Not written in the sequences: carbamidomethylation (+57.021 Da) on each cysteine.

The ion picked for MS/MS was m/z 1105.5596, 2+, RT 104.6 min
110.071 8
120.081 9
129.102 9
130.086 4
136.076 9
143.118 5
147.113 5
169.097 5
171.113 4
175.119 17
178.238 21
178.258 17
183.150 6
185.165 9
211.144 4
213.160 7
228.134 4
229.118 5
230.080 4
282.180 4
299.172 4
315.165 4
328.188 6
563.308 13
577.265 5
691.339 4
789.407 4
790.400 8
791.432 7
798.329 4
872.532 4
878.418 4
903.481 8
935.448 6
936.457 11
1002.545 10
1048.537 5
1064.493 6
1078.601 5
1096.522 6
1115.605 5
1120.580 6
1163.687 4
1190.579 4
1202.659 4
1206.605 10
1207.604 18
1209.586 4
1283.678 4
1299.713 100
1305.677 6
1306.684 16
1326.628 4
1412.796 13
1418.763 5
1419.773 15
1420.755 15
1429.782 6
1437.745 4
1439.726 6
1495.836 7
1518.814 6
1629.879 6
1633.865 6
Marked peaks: 175.12 y1, 790.40 y7, 903.48 y8, 1002.55 y9, 1115.61 y10, 1202.66 y11, 1299.71 y12, 1412.80 y13, 798.33 b7, 1420.76 b13, 1495.84 y14-CH4SO, 1190.58 b11-H2O, 136.08 Y immonium
Plausible peptides:
#1 LASSEYM(+15.99)IPSIVLMENAGLR (prob. 0.90)
Error: -3.5 ppm
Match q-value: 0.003
Precursor neutral mass: 2209.105 Da
Order not fixed by the main ion series: L1-M7, M14-L19

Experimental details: The sample was sourced from Moorella thermoacetica ATCC 39073. Sample details: strain: ATCC 39073. Proteolytic enzyme: trypsin. Acquisition: HCD on Orbitrap Fusion Lumos.